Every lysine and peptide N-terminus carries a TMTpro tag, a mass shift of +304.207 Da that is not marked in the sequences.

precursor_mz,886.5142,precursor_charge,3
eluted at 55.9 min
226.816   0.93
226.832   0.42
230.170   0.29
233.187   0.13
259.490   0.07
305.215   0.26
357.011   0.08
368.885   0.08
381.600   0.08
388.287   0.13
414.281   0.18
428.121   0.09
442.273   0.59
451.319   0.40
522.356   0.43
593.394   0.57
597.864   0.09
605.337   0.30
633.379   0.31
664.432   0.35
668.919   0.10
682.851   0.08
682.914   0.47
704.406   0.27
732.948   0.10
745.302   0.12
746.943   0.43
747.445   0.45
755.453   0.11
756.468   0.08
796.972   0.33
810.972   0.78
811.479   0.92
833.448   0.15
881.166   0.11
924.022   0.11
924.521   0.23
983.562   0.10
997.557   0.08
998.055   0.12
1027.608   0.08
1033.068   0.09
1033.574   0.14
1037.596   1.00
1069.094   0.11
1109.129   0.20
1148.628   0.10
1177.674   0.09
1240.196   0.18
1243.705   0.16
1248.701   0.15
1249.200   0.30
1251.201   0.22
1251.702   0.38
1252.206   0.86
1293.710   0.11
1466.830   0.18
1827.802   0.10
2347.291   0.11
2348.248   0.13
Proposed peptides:
* HYVEKVQQPEFAAAK, probability 99%
Modified residues: only the fixed ones | Mass error: +1.8 ppm
Peak labels: 305.215: cleaved tag | 414.281: a1+ | 442.273: b1+ | 451.319: y1+ | 522.356: y2+ | 593.394: y3+ | 605.337: b2+ | 633.379: b5++ | 664.432: y4+ | 682.914: b6++ | 704.406: b3+ | 746.943: b7++ | 747.445: b7++ isotope | 810.972: b8++ | 811.479: b8++ isotope | 833.448: b4+ | 924.022: b10++ | 924.521: b10++ isotope | 997.557: b11++ | 998.055: b11++ isotope | 1033.068: b12++ | 1033.574: b12++ isotope | 1037.596: y7+ | 1148.628: y8-NH3+ | 1293.710: y9+

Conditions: Protease for the digest: trypsin. For these measurements the instrument was Orbitrap Fusion Lumos.